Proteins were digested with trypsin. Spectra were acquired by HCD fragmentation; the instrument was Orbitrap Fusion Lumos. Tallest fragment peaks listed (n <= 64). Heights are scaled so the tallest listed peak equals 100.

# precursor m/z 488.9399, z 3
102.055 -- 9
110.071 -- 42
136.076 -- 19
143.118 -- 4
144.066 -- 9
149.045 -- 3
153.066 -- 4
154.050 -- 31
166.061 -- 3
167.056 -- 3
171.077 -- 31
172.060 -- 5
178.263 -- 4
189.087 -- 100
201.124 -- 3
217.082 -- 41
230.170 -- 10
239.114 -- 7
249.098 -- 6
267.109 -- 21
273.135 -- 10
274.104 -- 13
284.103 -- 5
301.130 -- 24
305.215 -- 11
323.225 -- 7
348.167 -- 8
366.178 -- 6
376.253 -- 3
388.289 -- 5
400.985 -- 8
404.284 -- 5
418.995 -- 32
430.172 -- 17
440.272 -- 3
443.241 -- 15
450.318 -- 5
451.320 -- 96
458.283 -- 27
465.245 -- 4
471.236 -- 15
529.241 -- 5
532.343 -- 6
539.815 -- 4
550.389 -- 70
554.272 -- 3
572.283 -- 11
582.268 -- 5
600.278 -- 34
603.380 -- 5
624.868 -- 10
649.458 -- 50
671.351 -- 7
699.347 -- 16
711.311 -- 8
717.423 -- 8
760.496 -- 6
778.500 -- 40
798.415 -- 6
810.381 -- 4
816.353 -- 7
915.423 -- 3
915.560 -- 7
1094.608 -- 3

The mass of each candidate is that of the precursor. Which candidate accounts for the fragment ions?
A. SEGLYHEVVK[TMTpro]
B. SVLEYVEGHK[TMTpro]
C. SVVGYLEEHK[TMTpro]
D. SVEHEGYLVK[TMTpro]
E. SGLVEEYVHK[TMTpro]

Candidate A.

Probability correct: 99%
Fragment assignments: y1 = 451.320 | y2 = 550.389 | y3 = 649.458 | y4 = 778.500 | y5 = 915.560 | y5²⁺ = 458.283 | y6²⁺ = 539.815 | y8²⁺ = 624.868 | b2 = 217.082 | b3 = 274.104 | b7 = 816.353 | b8 = 915.423 | y4-H2O = 760.496 | a2 = 189.087 | int(HE-CO) = 239.114 | int(HE-H2O) = 249.098 | int(HE) = 267.109 | int(YH-CO) = 273.135 | int(YH) = 301.130 | int(HEV-H2O) = 348.167 | int(HEV) = 366.178 | int(YHE) = 430.172 | int(HEVV) = 465.245 | int(GLYH) = 471.236 | int(YHEV) = 529.241 | imm(E) = 102.055 | imm(H) = 110.071 | imm(Y) = 136.076 | tag ion = 305.215